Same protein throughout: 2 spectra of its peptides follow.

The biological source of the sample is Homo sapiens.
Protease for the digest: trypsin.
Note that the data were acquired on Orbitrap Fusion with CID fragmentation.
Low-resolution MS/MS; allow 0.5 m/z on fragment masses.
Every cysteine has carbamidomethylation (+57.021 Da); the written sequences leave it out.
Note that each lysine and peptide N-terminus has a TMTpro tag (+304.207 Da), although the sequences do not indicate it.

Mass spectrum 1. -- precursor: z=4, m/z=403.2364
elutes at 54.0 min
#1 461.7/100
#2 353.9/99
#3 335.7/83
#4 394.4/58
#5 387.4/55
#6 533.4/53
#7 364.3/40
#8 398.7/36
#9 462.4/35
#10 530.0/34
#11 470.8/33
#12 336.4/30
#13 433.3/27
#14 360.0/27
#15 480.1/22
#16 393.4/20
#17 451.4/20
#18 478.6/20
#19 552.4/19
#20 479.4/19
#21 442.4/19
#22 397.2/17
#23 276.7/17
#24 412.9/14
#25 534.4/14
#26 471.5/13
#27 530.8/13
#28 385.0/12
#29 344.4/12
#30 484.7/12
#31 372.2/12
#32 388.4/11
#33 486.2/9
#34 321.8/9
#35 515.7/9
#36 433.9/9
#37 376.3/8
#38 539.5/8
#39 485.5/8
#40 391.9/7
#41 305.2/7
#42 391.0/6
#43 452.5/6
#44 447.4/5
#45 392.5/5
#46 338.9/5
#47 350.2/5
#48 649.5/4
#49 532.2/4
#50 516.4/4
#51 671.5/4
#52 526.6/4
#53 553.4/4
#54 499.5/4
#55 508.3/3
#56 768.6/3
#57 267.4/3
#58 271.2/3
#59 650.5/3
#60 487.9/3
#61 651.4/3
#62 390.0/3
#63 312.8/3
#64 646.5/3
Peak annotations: 451.4 (y1 +K), 552.4 (y2 +T), 276.7 (y2^2+), 442.4 (y5^2+ +PPH), 470.8 (y6^2+ +G), 539.5 (y7^2+ +H), 533.4 (b2 +VE), 335.7 (b3^2+ +H), 364.3 (b4^2+ +G), 412.9 (b5^2+ +P), 461.7 (b6^2+ +P), 530.0 (b7^2+ +H), 387.4 (b8^3+ +T), 671.5 (y3-H2O), 376.3 (a1), 433.3 (y1-H2O or y5-H2O^2+), 398.7 (p-H2O^4+), 452.5 (y1 iso1), 534.4 (b2 iso1), 553.4 (y2 iso1)
Proposed sequence: VEHGPPHTK
Reliability: 99%

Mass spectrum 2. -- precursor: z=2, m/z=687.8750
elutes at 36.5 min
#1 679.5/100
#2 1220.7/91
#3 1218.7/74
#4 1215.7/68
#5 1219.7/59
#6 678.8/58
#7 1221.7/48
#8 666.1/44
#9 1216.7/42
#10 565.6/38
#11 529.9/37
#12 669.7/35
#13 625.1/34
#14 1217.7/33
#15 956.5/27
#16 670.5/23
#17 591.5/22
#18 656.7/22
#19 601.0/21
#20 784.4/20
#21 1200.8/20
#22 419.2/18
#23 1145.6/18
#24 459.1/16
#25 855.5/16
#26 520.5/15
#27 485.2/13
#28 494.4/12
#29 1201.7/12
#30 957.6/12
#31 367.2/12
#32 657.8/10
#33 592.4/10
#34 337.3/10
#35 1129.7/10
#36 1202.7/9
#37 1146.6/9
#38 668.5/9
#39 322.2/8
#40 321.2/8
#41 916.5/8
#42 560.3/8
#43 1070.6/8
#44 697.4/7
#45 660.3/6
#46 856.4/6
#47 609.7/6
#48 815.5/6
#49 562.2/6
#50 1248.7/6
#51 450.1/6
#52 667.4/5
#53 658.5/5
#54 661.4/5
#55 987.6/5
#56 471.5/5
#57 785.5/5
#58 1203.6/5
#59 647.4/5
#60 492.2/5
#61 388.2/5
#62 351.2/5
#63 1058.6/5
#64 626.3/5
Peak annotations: 388.2 (y4), 560.3 (y6 +TA), 697.4 (y7 +H), 784.4 (y8 +S), 855.5 (y9 +A), 956.5 (y10 +T), 419.2 (b1 +N), 520.5 (b2 +T), 591.5 (b3 +A), 815.5 (b5 +SH), 916.5 (b6 +T), 987.6 (b7 +A), 494.4 (b7^2+), 1058.6 (b8 +A), 529.9 (b8^2+), 1129.7 (b9 +A), 565.6 (b9^2+), 1200.8 (b10 +A), 601.0 (b10^2+), 660.3 (b4-H2O), 492.2 (a2), 459.1 (b6^2+ or y5), 678.8 (p-H2O^2+), 592.4 (b3 iso1), 785.5 (y8 iso1), 856.4 (y9 iso1), 957.6 (y10 iso1), 1201.7 (b10 iso1)
Proposed sequence: NTASHTAAAAR
Reliability: 99%

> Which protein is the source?
Solute carrier family 12 member 7 (SLC12A7, Q9Y666).

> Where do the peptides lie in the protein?
VEHGPPHTK (680-688), NTASHTAAAAR (957-967).

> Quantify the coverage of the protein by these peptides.
A total of 20 of 1083 residues (2%).